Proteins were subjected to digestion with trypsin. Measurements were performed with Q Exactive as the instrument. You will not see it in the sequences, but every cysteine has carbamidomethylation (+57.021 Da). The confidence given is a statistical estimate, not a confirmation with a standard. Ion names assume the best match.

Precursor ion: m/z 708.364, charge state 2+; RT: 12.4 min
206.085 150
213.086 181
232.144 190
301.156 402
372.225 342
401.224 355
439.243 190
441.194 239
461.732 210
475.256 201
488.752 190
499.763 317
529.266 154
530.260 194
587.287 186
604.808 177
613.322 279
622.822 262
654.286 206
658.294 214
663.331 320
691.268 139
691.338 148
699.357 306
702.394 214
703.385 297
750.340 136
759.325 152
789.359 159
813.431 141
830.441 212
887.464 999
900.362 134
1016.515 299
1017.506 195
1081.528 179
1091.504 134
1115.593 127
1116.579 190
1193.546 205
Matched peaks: y6 = 702.394; y7 = 830.441; y8 = 887.464; y9 = 1016.515; y10 = 1115.593; b3 = 301.156; b5 = 529.266; y7-17 = 813.431; y9-18^2 = 499.763; y11-18^2 = 613.322; precursor-18^2 = 699.357
Putative peptide: ATQVEGQATNLQR [more likely than not, 80%]
Precursor neutral mass: 1414.713 Da